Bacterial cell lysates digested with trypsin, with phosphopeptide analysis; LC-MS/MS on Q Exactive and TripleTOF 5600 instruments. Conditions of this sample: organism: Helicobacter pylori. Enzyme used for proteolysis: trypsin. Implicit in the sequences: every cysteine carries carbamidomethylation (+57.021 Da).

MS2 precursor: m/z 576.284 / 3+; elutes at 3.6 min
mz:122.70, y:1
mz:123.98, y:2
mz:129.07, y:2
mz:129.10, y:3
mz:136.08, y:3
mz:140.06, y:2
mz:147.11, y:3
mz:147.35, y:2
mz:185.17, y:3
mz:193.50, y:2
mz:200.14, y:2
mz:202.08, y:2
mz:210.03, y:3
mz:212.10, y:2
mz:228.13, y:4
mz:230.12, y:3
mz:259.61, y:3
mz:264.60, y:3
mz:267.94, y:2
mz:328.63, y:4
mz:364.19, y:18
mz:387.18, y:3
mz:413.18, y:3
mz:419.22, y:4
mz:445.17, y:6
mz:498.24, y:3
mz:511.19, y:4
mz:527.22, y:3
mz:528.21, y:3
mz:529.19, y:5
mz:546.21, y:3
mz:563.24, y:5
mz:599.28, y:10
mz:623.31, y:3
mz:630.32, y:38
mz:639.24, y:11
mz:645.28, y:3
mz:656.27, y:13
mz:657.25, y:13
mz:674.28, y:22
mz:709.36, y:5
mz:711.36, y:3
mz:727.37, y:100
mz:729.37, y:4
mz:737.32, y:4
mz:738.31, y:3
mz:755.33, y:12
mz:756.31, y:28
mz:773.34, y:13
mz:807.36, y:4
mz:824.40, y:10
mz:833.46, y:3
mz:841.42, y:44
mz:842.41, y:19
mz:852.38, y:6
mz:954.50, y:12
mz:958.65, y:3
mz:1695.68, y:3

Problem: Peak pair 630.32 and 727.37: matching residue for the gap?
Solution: The peaks are 97.05 apart, matching proline (P) with residue mass 97.05.

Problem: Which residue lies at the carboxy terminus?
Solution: Lysine, i.e. K.

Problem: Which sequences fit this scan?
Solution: QDSNTQVINPPNSGQK
Posterior probability: 99%
Close rivals: none

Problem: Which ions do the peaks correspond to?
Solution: 129.10 [y1-H2O]; 147.11 [y1]; 200.14 [internal-QV-CO]; 202.08 [internal-SN]; 212.10 [internal-NP]; 228.13 [internal-QV]; 230.12 [internal-TQ]; 364.19 [y7²⁺]; 419.22 [y4]; 445.17 [b4]; 528.21 [b5-H2O]; 529.19 [b5-NH3]; 546.21 [b5]; 630.32 [y6]; 656.27 [b6-H2O]; 657.25 [b6-NH3]; 674.28 [b6]; 709.36 [y7-H2O]; 727.37 [y7]; 755.33 [b7-H2O]; 756.31 [b7-NH3]; 773.34 [b7]; 824.40 [y8-NH3]; 841.42 [y8]; 954.50 [y9]